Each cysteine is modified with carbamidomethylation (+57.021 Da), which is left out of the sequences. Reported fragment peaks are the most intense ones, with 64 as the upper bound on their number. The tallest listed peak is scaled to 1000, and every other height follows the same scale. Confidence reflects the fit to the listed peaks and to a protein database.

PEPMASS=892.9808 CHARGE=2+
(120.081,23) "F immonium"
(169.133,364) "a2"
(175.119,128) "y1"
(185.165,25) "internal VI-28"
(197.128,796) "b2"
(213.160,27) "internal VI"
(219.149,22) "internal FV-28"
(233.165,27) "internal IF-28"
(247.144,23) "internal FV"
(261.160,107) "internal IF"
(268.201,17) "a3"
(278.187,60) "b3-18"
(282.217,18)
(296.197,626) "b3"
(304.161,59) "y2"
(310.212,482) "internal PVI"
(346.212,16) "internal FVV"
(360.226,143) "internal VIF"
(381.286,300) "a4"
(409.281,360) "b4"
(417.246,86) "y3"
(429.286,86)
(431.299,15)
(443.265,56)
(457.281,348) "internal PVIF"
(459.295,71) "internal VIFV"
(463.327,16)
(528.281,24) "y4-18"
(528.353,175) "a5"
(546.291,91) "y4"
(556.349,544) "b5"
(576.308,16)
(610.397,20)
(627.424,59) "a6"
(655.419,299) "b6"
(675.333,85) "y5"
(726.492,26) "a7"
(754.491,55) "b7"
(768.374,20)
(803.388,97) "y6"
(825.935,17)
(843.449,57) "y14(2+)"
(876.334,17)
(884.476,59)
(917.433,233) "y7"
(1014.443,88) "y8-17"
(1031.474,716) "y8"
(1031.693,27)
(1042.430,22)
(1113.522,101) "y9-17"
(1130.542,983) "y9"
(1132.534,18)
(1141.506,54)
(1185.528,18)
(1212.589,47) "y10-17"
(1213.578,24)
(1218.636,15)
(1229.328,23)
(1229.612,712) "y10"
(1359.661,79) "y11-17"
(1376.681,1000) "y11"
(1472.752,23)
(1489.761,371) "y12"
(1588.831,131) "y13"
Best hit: VPVIFVVNNQEELER (0.99)
Modified residues: none | Elemental formula: C80H129N21O25 | Monoisotopic mass: 1783.9468 Da | Precursor mass error: +0.1 ppm | Bonds covered: 14 of 14 | Protein: Acetylcholinesterase collagenic tail peptide (COLQ, Q9Y215) | Position in protein: 316-330 | Species: Homo sapiens | Measured neutral mass: 1783.947 Da | Order not shown by the fragments: none

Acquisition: organism=Homo sapiens. Peptides were generated by digestion with trypsin. Fragmentation method: HCD.